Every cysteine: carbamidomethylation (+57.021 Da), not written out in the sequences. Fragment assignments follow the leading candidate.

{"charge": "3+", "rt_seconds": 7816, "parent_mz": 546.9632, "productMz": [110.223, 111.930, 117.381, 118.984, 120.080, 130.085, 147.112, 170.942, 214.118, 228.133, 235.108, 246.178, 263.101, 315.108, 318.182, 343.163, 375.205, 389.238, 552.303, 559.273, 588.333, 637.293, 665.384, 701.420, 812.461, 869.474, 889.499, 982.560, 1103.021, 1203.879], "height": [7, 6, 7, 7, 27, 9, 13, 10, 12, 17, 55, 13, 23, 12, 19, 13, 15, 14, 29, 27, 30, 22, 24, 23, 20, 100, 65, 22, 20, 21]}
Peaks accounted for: 889.499 = y8+; 235.108 = a2+; 588.333 = y5+; 120.080 = imm. F; 701.420 = y6+; 263.101 = b2+; 637.293 = b5+; 228.133 = IN internal; 343.163 = NVE internal; 246.178 = y2+; 147.112 = y1+; 214.118 = NV internal; 130.085 = y1-NH3+
Possible peptides:
- DFINFLSTLNVEVK (confidence 99%)
Mods: none; Backbone bonds with an ion: 7 of 13; Observed mass: 1637.868 Da
Probably co-isolated: SSAIEAVIGFLYLEK [z=3] - 389.238 = y3+; 552.303 = y4+; 559.273 = b6+; 665.384 = y5+; 869.474 = y7+; 982.560 = y8+

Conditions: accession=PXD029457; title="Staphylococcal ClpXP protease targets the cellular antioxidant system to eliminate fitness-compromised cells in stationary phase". Biological source: Staphylococcus aureus. The digestion used trypsin. The measurements were made on Orbitrap Fusion Lumos.